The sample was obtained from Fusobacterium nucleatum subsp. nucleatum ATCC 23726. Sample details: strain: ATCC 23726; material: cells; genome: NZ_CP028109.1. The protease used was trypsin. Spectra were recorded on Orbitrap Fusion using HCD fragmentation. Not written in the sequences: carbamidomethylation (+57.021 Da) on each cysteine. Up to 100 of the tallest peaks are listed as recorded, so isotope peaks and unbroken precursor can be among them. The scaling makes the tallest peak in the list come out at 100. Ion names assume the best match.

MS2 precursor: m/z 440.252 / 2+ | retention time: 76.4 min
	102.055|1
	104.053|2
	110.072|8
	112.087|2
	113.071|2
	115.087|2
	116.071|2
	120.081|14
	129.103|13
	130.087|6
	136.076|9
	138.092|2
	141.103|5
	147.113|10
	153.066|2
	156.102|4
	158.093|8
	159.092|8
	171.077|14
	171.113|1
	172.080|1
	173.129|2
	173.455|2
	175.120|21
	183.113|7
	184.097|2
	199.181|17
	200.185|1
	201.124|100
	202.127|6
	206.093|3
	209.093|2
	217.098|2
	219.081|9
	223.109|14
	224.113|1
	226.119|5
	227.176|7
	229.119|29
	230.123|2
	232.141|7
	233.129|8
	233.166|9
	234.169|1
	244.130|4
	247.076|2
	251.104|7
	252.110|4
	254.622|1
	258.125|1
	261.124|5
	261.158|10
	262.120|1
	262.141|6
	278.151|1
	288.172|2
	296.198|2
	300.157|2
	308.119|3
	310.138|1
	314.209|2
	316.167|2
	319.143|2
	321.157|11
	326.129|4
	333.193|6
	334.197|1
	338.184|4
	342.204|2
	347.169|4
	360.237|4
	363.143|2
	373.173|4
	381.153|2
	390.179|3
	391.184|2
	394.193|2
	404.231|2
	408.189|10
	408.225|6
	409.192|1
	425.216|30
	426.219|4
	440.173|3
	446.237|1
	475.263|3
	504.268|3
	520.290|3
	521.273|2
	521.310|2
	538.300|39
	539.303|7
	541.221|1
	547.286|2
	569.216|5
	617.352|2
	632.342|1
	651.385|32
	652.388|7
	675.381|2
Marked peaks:
201.124,a2
538.300,y4
651.385,y5
425.216,y3
229.119,b2
175.120,y1
199.181,int(LL-CO)
223.109,int(SY-CO)
321.157,y2-NH3
408.189,y3-NH3
136.076,imm. Y
158.093,y1-NH3
539.303,y4 M+1
251.104,int(SY)
227.176,int(LL)
652.388,y5 M+1
202.127,a2 M+1
338.184,y2
426.219,y3 M+1
520.290,y4-H2O
521.273,y4-NH3
314.209,a3
230.123,b2 M+1
112.087,imm. R-NH3
342.204,b3
224.113,int(SY-CO) M+1
200.185,int(LL-CO) M+1
409.192,y3-NH3 M+1
Top hit: DLLISYR (very strong)
Mods: none | Elemental formula: C40H66N10O12 | Theoretical neutral mass: 878.4862 Da | Intensity explained: 58% | Backbone bonds with an ion: 5 of 6 | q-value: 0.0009 | From protein: Uncharacterized protein (HMPREF0397_0616, D5RBN1) | Protein positions: 75-81 | Taxon: Fusobacterium nucleatum | Measured neutral mass: 878.489 Da | Order not fixed by the main ion series: D1-L2
Further peaks fit a co-eluting peptide: GMHNEILIFNK [z=3] - y1 147.113, y2 261.158, b3 326.129, y3 408.225, b4 440.173, y4 521.310, b5 569.216